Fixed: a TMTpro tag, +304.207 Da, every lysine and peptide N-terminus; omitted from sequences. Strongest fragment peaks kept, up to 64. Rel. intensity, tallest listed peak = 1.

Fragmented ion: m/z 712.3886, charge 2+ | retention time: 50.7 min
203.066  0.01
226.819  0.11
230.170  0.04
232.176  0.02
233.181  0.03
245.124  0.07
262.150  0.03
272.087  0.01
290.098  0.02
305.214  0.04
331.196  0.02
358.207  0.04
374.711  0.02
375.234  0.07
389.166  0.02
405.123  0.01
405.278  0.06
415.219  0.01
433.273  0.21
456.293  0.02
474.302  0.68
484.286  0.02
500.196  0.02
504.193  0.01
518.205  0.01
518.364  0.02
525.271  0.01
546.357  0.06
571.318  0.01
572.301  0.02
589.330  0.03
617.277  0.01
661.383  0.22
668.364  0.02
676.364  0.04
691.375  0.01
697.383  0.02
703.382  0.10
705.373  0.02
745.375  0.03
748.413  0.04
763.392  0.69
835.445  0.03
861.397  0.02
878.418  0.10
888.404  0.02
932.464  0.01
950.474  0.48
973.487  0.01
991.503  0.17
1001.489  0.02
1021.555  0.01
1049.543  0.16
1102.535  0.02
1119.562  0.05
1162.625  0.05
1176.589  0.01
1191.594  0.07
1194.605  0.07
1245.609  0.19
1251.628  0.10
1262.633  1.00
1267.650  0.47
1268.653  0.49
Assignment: QIDSSDVLSR
Certainty: 0.99
Next best: n/a
PTMs: only the fixed ones
Molecular formula: C53[13C]7H103N15[15N]2O22
Precursor mass error: -0.9 ppm
Source protein: Capsular polysaccharide synthesis enzyme Cap5G (capG, Q6MME0)
Protein positions: 182-191
Protein's organism: Bdellovibrio bacteriovorus
Order taken from the database: S9-R10
Identified fragments:
203.066  0.01 "int. DS"
226.819  0.11 "unassigned"
230.170  0.04 "unassigned"
232.176  0.02 "unassigned"
233.181  0.03 "unassigned"
245.124  0.07 "y2-NH3"
262.150  0.03 "y2"
272.087  0.01 "int. DSS-H2O"
290.098  0.02 "int. DSS"
305.214  0.04 "cleaved tag"
331.196  0.02 "unassigned"
358.207  0.04 "y3-NH3"
374.711  0.02 "unassigned"
375.234  0.07 "y3"
389.166  0.02 "int. SSDV"
405.123  0.01 "int. DSSD"
405.278  0.06 "a1"
415.219  0.01 "int. SDVL"
433.273  0.21 "b1"
456.293  0.02 "y4-H2O"
474.302  0.68 "y4"
484.286  0.02 "unassigned"
500.196  0.02 "unassigned"
504.193  0.01 "unassigned"
518.205  0.01 "unassigned"
518.364  0.02 "a2"
525.271  0.01 "unassigned"
546.357  0.06 "b2"
571.318  0.01 "y5-H2O"
572.301  0.02 "y5-NH3"
589.330  0.03 "y5"
617.277  0.01 "unassigned"
661.383  0.22 "b3"
668.364  0.02 "unassigned"
676.364  0.04 "y6"
691.375  0.01 "unassigned"
697.383  0.02 "unassigned"
703.382  0.10 "prec-H2O^2"
705.373  0.02 "unassigned"
745.375  0.03 "unassigned"
748.413  0.04 "b4"
763.392  0.69 "y7"
835.445  0.03 "b5"
861.397  0.02 "y8-NH3"
878.418  0.10 "y8"
888.404  0.02 "unassigned"
932.464  0.01 "b6-H2O"
950.474  0.48 "b6"
973.487  0.01 "y9-H2O"
991.503  0.17 "y9"
1001.489  0.02 "unassigned"
1021.555  0.01 "unassigned"
1049.543  0.16 "b7"
1102.535  0.02 "unassigned"
1119.562  0.05 "unassigned"
1162.625  0.05 "b8"
1176.589  0.01 "unassigned"
1191.594  0.07 "unassigned"
1194.605  0.07 "unassigned"
1245.609  0.19 "unassigned"
1251.628  0.10 "unassigned"
1262.633  1.00 "unassigned"
1267.650  0.47 "unassigned"
1268.653  0.49 "unassigned"

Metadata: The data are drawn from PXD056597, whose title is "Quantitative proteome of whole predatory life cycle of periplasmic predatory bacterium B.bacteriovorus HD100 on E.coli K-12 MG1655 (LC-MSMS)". The biological material was derived from Bdellovibrio bacteriovorus HD100. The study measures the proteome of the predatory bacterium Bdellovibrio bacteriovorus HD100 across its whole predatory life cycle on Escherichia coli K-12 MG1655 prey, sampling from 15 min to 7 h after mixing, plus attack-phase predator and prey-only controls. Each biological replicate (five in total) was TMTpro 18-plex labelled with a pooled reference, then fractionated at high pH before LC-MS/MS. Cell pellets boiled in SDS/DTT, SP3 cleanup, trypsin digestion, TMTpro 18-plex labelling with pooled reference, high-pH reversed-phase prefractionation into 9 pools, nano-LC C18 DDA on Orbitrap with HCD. Sample details: strain: HD100 and K-12 MG1655; material: cell pellet; genotype: wild type; medium: Ca/HEPES buffer. Protease for the digest: trypsin. The measurements were made on Orbitrap Fusion Lumos.